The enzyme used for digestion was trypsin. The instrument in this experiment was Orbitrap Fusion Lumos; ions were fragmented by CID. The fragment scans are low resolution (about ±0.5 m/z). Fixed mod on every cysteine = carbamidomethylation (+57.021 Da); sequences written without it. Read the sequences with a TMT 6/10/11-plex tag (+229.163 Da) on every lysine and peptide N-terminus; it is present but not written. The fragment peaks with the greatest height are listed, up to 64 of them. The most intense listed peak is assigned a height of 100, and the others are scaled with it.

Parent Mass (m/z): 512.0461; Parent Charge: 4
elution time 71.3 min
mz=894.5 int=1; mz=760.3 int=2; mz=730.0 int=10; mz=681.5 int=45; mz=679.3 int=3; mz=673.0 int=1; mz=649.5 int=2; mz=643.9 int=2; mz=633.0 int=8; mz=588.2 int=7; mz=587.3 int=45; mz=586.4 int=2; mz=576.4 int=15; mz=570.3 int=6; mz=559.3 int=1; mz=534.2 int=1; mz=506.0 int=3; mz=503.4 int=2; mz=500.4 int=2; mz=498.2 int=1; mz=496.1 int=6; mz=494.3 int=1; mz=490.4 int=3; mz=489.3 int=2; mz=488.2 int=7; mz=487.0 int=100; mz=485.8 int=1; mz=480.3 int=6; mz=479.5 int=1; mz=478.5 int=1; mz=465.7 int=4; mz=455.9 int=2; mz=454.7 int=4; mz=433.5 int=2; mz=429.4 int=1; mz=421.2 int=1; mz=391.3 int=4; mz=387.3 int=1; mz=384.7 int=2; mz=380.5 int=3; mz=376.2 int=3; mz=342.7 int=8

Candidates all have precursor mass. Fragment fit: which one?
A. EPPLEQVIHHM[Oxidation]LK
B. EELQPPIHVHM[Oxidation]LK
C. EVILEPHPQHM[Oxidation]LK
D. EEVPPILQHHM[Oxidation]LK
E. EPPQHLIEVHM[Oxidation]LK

Choice D (EEVPPILQHHM[Oxidation]LK).

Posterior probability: 99%
Fragment assignments:
- 376.2: y(1)
- 487.0: y(10)(3+)
- 576.4: y(7)(2+)
- 587.3: b(3)
- 588.2: b(3)+i
- 633.0: y(8)(2+)
- 681.5: y(9)(2+)
- 730.0: y(10)(2+)